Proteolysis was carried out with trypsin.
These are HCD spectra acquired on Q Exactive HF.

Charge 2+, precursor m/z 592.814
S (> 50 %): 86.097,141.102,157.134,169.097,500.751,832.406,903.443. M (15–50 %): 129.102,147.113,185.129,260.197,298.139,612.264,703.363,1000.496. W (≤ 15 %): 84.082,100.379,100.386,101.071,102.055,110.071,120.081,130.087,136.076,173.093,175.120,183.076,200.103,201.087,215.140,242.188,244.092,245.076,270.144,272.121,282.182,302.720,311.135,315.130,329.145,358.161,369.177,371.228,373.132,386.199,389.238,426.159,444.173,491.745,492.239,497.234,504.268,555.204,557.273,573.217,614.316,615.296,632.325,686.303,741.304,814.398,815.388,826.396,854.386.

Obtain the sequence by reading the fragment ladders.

The precursor at m/z 592.814, charge 2+, has a neutral mass of 1183.613 Da.

y series, reading in from the C-terminus, initial value water plus a proton (19.018):
y1 147.113: +128.095 = K
y2 260.197: +113.084 = L/I
y3 389.238: +129.041 = E
y4 504.268: +115.030 = D
y5 632.325: +128.057 = Q
y6 703.363: +71.038 = A
y7 832.406: +129.043 = E
y8 903.443: +71.037 = A
y9 1000.496: +97.053 = P
Intact peptide (MH+) less the final y ion: 184.12 = maybe A + L/I; order not shown

b fragments, read from the N-terminus, starting with one proton (1.007):
b2 185.129: +184.122 = maybe A + L/I; order not shown
b3 282.182: +97.053 = P

Combined: [184.122 Da]PAEAQDELK. These steps give only the mass of each gap. Leu and Ile weigh the same, so both are written L.

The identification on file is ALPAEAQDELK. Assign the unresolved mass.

184.122 Da is AL, whose residues add up to 184.121.
The peptide's calculated mass is 1183.608 Da.

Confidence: 0.99
Peak annotations: 84.082 is Imm-K-NH3; 86.097 is Imm-L/I; 101.071 is Imm-Q; 102.055 is Imm-E; 129.102 is y1-H2O; 130.087 is y1-NH3; 141.102 is internal-PA-CO; 147.113 is y1; 157.134 is a2; 169.097 is internal-PA; 173.093 is internal-AE-CO; 183.076 is internal-AE-H2O; 185.129 is b2; 200.103 is internal-AQ; 201.087 is internal-AE; 242.188 is y2-H2O; 244.092 is internal-QD; 245.076 is internal-DE; 260.197 is y2; 282.182 is b3; 298.139 is internal-PAE; 311.135 is internal-EAQ-H2O; 315.130 is internal-AQD; 329.145 is internal-EAQ; 358.161 is internal-DEL; 369.177 is internal-PAEA; 371.228 is y3-H2O; 389.238 is y3; 444.173 is internal-EAQD; 491.745 is y9-H2O^2; 492.239 is y9-NH3^2; 497.234 is internal-PAEAQ; 500.751 is y9^2; 504.268 is y4; 612.264 is internal-PAEAQD; 614.316 is y5-H2O; 615.296 is y5-NH3; 632.325 is y5; 703.363 is y6; 814.398 is y7-H2O; 832.406 is y7; 903.443 is y8; 1000.496 is y9